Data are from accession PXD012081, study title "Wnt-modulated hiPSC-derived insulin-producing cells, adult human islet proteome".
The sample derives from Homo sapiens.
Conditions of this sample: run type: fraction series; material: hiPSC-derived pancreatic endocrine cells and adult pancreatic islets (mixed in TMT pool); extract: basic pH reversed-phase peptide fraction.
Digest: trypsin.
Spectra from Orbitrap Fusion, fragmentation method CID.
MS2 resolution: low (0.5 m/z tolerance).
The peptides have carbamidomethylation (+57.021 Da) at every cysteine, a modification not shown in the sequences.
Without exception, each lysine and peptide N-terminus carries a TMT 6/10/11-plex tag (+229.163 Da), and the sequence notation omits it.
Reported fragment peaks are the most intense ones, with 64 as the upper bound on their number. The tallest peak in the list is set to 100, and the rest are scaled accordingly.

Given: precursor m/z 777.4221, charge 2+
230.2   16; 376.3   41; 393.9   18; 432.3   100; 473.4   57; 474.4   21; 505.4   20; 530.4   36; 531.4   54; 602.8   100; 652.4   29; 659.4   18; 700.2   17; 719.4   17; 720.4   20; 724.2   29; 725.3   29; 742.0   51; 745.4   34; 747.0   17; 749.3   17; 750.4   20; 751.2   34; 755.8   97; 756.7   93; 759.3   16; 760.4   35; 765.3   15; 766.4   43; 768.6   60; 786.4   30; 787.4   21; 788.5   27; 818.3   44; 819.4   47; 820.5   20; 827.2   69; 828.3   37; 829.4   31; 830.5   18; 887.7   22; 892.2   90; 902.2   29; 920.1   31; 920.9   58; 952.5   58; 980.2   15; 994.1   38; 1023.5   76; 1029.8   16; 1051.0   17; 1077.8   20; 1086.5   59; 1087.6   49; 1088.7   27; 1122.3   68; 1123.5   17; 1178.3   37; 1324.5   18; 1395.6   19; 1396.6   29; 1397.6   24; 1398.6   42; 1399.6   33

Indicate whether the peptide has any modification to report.
No, nothing to report.

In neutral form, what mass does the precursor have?
1552.830 Da, which is the difference m/z − 1.00728 multiplied by 2.

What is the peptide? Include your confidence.
SDVAWNFEK
How sure: 0.99

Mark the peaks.
y1 at 376.3; y2 at 505.4; y3 at 652.4; y4 at 766.4; y5 at 952.5; y6 at 1023.5; y7 at 1122.3; b2 at 432.3; b3 at 531.4; b5 at 788.5; b6 at 902.2; y4-NH3 at 749.3; p-H2O 2+ at 768.6; y7 isotope at 1123.5

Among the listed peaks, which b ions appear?
b2, b3, b5 and b6.

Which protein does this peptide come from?
Glutathione peroxidase 2 (GPX2, P18283), residues 148 to 156.